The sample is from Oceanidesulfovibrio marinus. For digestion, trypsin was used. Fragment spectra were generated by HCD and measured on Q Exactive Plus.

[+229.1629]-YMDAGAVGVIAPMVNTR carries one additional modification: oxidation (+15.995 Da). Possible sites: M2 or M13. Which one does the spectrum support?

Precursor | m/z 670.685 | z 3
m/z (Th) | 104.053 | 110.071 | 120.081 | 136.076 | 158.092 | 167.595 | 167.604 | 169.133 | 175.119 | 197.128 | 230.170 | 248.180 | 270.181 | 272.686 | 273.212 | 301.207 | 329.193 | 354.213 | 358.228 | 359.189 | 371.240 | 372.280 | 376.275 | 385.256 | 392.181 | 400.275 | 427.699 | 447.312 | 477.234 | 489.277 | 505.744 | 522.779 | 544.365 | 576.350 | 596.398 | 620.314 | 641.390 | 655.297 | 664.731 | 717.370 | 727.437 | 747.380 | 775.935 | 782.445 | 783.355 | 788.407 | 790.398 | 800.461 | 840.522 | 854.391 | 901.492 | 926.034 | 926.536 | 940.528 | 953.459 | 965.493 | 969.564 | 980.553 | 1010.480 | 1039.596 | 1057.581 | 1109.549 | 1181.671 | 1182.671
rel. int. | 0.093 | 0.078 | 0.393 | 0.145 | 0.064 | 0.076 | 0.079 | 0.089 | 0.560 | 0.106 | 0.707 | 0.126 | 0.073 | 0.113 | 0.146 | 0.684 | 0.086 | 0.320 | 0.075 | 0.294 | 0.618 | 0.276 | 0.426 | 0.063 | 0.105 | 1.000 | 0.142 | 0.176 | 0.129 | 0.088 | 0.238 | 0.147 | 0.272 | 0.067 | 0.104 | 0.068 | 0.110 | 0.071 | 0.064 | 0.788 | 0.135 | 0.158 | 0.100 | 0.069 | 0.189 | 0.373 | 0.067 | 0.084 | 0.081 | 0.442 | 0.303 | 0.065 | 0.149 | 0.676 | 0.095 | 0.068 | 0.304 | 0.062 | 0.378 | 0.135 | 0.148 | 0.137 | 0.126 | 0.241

The assignment to M2 agrees with y6 at 717.370, b6 at 854.391 and b8 at 1010.480, while the assignment to M13 does not. With the modification at M2, the peptide reads [+229.1629]-YM[+15.9949]DAGAVGVIAPMVNTR.

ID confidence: high
Peaks accounted for:
717.370: y6
230.170: whole tag
175.119: y1
854.391: b6
1010.480: b8
788.407: y7
901.492: y8
359.189: y6 2+
783.355: b5
1057.581: y10
136.076: Imm-Y
1109.549: b9
953.459: b7
104.053: Imm-M
489.277: y4
270.181: int(GVI)
655.297: b3
620.314: y5
790.398: b6-CH4SO
158.092: y1-NH3